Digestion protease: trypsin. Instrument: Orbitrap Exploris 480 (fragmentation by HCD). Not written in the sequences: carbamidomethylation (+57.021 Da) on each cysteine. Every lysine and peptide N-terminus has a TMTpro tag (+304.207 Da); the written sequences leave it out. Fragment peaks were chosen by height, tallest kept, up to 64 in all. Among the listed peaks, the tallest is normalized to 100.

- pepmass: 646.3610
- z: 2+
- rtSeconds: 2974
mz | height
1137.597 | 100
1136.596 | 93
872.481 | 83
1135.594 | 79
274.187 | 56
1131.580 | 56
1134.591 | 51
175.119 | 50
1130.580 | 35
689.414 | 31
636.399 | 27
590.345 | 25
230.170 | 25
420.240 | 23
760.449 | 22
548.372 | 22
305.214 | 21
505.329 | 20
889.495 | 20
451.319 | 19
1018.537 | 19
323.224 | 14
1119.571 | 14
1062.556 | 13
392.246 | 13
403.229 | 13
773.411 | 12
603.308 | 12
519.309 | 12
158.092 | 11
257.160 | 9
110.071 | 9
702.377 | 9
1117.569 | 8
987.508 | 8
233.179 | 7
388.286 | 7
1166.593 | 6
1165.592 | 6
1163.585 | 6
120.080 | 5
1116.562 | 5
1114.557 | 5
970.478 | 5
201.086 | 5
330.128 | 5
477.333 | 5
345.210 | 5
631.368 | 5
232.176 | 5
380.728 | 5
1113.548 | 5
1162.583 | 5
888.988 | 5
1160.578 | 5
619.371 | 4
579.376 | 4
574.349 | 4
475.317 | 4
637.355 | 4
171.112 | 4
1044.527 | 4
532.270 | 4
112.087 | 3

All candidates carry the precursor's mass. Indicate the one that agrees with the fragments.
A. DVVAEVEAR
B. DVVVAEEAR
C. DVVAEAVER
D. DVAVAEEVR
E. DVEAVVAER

Best fit: D

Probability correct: 99%
Assigned peaks: 872.48 -> y8; 274.19 -> y2; 175.12 -> y1; 689.41 -> b4; 590.35 -> b3; 420.24 -> b1; 760.45 -> b5; 305.21 -> whole tag; 889.50 -> b6; 1018.54 -> b7; 392.25 -> a1; 403.23 -> y3; 773.41 -> y7; 603.31 -> y5; 519.31 -> b2; 158.09 -> y1-NH3; 257.16 -> y2-NH3; 702.38 -> y6; 330.13 -> int(AEE); 637.36 -> p-H2O 2+; 532.27 -> y4; 112.09 -> immonium R-NH3